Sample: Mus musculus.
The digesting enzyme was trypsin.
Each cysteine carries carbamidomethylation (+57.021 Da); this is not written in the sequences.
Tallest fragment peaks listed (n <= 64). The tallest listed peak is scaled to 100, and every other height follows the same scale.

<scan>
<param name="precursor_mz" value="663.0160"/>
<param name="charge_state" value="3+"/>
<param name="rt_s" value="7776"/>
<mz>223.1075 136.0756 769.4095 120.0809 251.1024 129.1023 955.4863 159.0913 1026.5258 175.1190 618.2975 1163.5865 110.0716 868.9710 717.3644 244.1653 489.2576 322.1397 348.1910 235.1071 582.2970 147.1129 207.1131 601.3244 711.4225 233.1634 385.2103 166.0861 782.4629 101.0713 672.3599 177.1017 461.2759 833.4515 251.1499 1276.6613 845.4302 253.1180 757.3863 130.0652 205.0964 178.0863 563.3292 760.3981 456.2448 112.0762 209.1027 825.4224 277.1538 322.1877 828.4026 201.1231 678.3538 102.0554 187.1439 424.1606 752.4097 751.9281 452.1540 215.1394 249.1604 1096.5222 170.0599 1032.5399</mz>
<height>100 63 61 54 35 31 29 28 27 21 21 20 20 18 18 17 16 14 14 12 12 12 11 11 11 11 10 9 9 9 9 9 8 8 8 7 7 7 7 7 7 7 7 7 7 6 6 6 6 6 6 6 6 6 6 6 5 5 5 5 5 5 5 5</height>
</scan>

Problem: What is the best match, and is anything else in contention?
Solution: SYAYLLLHAWPAAFHAR
Match confidence: 0.99
Competing matches: nothing close

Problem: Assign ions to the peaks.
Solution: a2 = 223.11; imm(Y) = 136.08; y7 = 769.41; imm(F) = 120.08; b2 = 251.10; y8 = 955.49; imm(W) = 159.09; y9 = 1026.53; y1 = 175.12; y10 = 1163.59; imm(H) = 110.07; y15(2+) = 868.97; b3 = 322.14; int(AYL) = 348.19; int(YA) = 235.11; y10(2+) = 582.30; int(YA-CO) = 207.11; y5 = 601.32; y7(2+) = 385.21; y6 = 672.36; int(AYLL) = 461.28; y14(2+) = 833.45; int(LH) = 251.15; y11 = 1276.66; int(HA) = 209.10; int(YL) = 277.15; int(LHA) = 322.19; y13(2+) = 751.93; int(YL-CO) = 249.16; b9 = 1032.54

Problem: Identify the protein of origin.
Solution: Alpha-1,2-mannosyltransferase ALG9 (Alg9, Q8VDI9), residues 113 to 129.

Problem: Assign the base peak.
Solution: m/z 223.1075: a2, the first 2 residues (SY), charge 1+, minus CO.

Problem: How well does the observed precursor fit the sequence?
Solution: By calculation the m/z is 663.0161, which means an error of -0.1 ppm.